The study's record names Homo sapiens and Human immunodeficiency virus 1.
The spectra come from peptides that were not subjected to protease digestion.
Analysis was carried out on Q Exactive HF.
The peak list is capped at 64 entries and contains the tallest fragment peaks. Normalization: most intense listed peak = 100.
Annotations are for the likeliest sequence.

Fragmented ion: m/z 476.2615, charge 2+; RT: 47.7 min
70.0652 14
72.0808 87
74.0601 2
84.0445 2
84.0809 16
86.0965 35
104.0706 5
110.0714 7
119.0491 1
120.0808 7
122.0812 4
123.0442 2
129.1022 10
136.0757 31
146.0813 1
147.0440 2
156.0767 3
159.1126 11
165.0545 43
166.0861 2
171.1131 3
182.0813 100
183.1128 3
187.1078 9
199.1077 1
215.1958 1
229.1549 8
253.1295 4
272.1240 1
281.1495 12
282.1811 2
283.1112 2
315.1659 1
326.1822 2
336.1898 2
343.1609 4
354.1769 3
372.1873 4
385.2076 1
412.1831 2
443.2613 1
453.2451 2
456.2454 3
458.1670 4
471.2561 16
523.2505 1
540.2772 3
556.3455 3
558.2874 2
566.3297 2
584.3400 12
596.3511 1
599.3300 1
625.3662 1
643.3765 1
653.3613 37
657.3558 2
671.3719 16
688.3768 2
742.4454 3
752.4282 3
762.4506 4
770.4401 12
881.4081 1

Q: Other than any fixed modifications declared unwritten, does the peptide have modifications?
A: No, none.

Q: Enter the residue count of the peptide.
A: Residues: 9.

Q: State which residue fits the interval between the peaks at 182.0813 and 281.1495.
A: The residue matching the gap of 99.0682 is valine (V), residue mass 99.0684.

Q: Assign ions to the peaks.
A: 182.0813 [y1], 281.1495 [y2], 372.1873 [b4], 471.2561 [b5], 584.3400 [b6], 671.3719 [b7], 336.1898 [b7++], 770.4401 [b8], 183.1128 [b2-NH3], 354.1769 [b4-H2O], 453.2451 [b5-H2O], 566.3297 [b6-H2O], 653.3613 [b7-H2O], 752.4282 [b8-H2O], 443.2613 [a5], 556.3455 [a6], 643.3765 [a7], 742.4454 [a8], 159.1126 [internal SV-CO], 187.1078 [internal SV], 272.1240 [internal GDV], 343.1609 [internal AGDV], 385.2076 [internal GDVI], 72.0808 [immonium V], 84.0809 [immonium K-NH3], 86.0965 [immonium L/I], 136.0757 [immonium Y]

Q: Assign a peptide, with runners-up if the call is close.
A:
1. KAGDVISVY - 0.99

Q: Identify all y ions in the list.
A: y1 and y2.

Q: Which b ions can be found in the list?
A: b4, b5, b6, b7 and b8.